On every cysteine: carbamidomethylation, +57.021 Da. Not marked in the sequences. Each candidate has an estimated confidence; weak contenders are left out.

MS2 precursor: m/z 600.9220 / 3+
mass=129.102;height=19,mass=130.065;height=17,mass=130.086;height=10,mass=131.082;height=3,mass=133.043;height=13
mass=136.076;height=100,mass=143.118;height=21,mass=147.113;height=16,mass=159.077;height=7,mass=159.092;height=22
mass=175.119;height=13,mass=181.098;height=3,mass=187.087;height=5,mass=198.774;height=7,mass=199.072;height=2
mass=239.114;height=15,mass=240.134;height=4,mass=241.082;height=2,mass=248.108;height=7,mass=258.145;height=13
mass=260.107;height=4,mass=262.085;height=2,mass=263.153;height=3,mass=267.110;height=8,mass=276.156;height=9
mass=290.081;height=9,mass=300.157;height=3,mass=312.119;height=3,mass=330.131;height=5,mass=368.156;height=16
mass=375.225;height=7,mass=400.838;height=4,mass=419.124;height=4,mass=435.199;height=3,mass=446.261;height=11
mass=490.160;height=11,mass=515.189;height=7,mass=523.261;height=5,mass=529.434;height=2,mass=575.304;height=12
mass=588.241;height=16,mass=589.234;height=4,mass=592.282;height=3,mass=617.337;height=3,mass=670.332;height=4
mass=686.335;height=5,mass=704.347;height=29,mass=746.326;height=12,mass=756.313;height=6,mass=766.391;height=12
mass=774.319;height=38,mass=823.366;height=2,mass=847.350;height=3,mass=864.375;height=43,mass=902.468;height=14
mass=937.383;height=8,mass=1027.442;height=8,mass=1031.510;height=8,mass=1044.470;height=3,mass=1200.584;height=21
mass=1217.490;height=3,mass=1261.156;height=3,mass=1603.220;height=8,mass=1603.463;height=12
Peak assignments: y1 = 147.113 | y2 = 276.156 | y3 = 375.225 | y4 = 446.261 | y5 = 575.304 | y6 = 704.347 | y7 = 864.375 | y8 = 1027.442 | b2 = 239.114 | b3 = 368.156 | b5 = 588.241 | b6 = 774.319 | b7 = 937.383 | y1-H2O = 129.102 | y1-NH3 = 130.086 | y2-H2O = 258.145 | y6-H2O = 686.335 | y7-NH3 = 847.350 | b6-H2O = 756.313 | a6 = 746.326 | internal CE-CO = 262.085 | internal HE = 267.110 | internal CE = 290.081 | internal EAV = 300.157 | internal EEA-H2O = 312.119 | internal EEA = 330.131 | internal CEE = 419.124 | internal CEEA = 490.160 | C(cam) immonium = 133.043 | Y immonium = 136.076 | W immonium = 159.092
Sequence: THEYGWYCEEAVEK [firm, 99%]
Calculated monoisotopic mass: 1799.7461 Da
Mass error: -1.1 ppm
Share of listed intensity explained: 69%
Cleavages seen: 11 of 13
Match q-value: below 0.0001
Taxon: Schistosoma mansoni
Measured neutral mass: 1799.744 Da

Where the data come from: The sample was taken from Schistosoma mansoni. Sample details: material: esophageal fragment; time: adult, 45 days after mouse infection. The digest was prepared with trypsin.